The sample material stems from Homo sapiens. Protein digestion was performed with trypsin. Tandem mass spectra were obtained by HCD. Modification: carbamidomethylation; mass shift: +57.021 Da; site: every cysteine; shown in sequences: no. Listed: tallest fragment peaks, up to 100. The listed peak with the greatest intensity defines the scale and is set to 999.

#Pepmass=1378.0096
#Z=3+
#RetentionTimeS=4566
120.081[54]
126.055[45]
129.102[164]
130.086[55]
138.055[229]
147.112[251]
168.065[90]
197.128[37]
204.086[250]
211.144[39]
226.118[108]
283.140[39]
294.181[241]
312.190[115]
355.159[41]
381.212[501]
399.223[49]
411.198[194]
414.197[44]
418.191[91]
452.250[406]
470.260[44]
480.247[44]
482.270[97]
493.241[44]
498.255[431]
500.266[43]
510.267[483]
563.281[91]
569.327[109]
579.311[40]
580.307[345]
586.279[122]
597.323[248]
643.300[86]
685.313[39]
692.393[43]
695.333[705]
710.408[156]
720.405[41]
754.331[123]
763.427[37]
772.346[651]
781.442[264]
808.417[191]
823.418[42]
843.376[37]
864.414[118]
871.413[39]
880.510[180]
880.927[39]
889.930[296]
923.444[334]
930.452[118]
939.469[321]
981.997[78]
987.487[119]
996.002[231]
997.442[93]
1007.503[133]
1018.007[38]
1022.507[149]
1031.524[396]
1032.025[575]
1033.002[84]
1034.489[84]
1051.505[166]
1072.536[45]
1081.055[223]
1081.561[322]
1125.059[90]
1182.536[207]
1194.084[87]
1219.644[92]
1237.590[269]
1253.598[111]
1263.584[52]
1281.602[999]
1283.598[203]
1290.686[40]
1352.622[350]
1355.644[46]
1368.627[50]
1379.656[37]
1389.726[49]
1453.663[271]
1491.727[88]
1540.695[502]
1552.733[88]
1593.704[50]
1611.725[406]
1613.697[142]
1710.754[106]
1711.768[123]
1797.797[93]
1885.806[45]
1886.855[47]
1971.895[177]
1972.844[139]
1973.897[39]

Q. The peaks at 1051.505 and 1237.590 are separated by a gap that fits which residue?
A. For a gap of 186.085, the match is tryptophan (W), with residue mass 186.079.

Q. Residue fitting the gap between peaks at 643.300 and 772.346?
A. The match is glutamate (E): gap 129.046, residue mass 129.043.

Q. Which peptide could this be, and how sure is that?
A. {"SKDSPAGEPQGQVPLTADVLAVSSSVASTDWQDIDQASFK": "near certain"}

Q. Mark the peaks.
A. imm F at 120.08; y1-H2O at 129.10; y1-NH3 at 130.09; y1 at 147.11; int(VP) at 197.13; int(PL) at 211.14; int(PQ) at 226.12; int(PQG) at 283.14; y2 at 294.18; int(PLT) at 312.19; int(EPQ) at 355.16; y3 at 381.21; int(ADVL) at 399.22; int(PQGQ) at 411.20; b4 at 418.19; y4 at 452.25; int(PLTAD) at 498.26; int(PQGQV) at 510.27; y5-NH3 at 563.28; y5 at 580.31; b6 at 586.28; int(PLTADV) at 597.32; b7 at 643.30; y6 at 695.33; b8-H2O at 754.33; b8 at 772.35; y7 at 808.42; b17-H2O²⁺ at 823.42; b18-H2O²⁺ at 880.93; b18²⁺ at 889.93; y8 at 923.44; b19-H2O²⁺ at 930.45; b19²⁺ at 939.47; b20-NH3²⁺ at 987.49; b20²⁺ at 996.00; b21-H2O²⁺ at 1022.51; b21²⁺ at 1031.52; b21²⁺ iso1 at 1032.03; y9-NH3 at 1034.49; y9 at 1051.51; b22-NH3²⁺ at 1072.54; b22²⁺ at 1081.06; b22²⁺ iso1 at 1081.56; b12 at 1182.54; y10 at 1237.59; b13-H2O at 1263.58; b13 at 1281.60; y11 at 1352.62; y12 at 1453.66; b15 at 1491.73; y13 at 1540.70; y14-H2O at 1593.70; y14 at 1611.73; y18 at 1971.90